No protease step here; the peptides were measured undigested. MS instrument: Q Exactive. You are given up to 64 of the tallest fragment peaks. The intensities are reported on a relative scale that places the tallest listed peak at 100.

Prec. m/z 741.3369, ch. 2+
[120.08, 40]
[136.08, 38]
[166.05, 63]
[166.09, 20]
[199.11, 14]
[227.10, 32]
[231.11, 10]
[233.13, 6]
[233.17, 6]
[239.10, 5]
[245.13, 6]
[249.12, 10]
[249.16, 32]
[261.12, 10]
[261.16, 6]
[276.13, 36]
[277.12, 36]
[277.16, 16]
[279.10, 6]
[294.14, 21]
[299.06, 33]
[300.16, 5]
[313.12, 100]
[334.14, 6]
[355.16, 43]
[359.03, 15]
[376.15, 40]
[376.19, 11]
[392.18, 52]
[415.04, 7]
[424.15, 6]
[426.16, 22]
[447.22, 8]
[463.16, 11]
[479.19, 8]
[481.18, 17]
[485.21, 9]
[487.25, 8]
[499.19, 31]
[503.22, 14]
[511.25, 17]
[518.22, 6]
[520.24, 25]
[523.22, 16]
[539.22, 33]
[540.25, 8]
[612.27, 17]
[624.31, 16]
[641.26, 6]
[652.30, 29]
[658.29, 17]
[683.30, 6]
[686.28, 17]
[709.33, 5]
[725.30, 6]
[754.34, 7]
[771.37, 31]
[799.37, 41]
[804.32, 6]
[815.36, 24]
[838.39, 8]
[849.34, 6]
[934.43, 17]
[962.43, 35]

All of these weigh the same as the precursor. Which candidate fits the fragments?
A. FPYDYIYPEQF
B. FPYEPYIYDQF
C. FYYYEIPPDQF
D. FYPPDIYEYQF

Candidate A, FPYDYIYPEQF. Matched b and y fragment ions: 9 for A, 3 for B, 2 for C and 2 for D.

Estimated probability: 99%
Fragment annotation: 166.09 -> y1, 294.14 -> y2, 520.24 -> y4, 683.30 -> y5, 245.13 -> b2, 523.22 -> b4, 686.28 -> b5, 799.37 -> b6, 962.43 -> b7, 276.13 -> y2-H2O, 277.12 -> y2-NH3, 503.22 -> y4-NH3, 658.29 -> a5, 771.37 -> a6, 934.43 -> a7, 355.16 -> int. PEQ, 376.15 -> int. PYD, 392.18 -> int. DYI, 518.22 -> int. YPEQ, 652.30 -> int. PYDYI, 815.36 -> int. PYDYIY, 136.08 -> Y immonium